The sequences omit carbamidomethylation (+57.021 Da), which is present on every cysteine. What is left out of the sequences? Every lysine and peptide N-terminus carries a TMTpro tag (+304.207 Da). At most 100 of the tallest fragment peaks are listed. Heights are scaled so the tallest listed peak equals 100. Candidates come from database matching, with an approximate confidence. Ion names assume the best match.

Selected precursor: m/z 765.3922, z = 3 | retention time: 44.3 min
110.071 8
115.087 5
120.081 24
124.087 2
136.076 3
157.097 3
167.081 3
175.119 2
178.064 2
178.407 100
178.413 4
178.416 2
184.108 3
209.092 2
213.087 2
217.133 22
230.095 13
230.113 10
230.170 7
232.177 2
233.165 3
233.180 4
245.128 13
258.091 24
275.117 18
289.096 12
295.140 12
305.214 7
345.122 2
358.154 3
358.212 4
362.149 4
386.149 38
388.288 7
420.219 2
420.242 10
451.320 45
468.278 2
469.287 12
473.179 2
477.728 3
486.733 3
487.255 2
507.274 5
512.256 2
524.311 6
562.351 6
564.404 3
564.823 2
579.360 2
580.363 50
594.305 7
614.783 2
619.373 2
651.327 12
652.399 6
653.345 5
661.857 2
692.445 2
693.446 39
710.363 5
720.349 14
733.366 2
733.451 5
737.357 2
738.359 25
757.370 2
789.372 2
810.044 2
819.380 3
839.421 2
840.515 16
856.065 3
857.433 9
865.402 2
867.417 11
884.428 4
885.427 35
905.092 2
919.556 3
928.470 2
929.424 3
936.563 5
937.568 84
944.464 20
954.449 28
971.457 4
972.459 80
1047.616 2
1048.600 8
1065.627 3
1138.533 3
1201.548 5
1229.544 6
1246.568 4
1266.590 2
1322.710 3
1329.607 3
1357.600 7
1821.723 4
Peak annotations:
| m/z | ion |
|---|---|
| 451.320 | y1 |
| 580.363 | y2 |
| 693.446 | y3 |
| 840.515 | y4 |
| 937.568 | y5 |
| 469.287 | y5++ |
| 1065.627 | y6 |
| 1322.710 | y8 |
| 661.857 | y8++ |
| 420.242 | b1 |
| 507.274 | b2 |
| 594.305 | b3 |
| 651.327 | b4 |
| 738.359 | b5 |
| 885.427 | b6 |
| 972.459 | b7 |
| 1229.544 | b9 |
| 1357.600 | b10 |
| 562.351 | y2-H2O |
| 919.556 | y5-H2O |
| 1047.616 | y6-H2O |
| 1048.600 | y6-NH3 |
| 524.311 | y6-H2O++ |
| 653.345 | y8-NH3++ |
| 720.349 | b5-H2O |
| 867.417 | b6-H2O |
| 954.449 | b7-H2O |
| 710.363 | a5 |
| 857.433 | a6 |
| 944.464 | a7 |
| 1201.548 | a9 |
| 1329.607 | a10 |
| 217.133 | int(PF-CO) |
| 230.095 | int(PC-CO) |
| 245.128 | int(PF) |
| 258.091 | int(PC) |
| 289.096 | int(CQ) |
| 345.122 | int(SPC) |
| 358.212 | int(PFL) |
| 386.149 | int(PCQ) |
| 473.179 | int(SPCQ) |
| 487.255 | int(PFLE) |
| 120.081 | imm(F) |
| 305.214 | whole tag |
Candidates, best first:
1. DSSGSFSPCQPFLEK - 0.99
Modifications: only the fixed ones
Calculated mass: 2293.1546 Da
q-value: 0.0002
Species: Homo sapiens
Measured neutral mass: 2293.155 Da

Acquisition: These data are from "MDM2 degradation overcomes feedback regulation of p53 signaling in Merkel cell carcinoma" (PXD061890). organism=Homo sapiens. Cells lysed in 8 M urea/EPPS, reduced (TCEP), alkylated (iodoacetamide), methanol-chloroform precipitated, trypsin digested, TMT labelled and fractionated; analysed on Orbitrap Fusion Lumos. Digestion of the proteins employed trypsin. Run on Orbitrap Fusion Lumos, fragmented with HCD.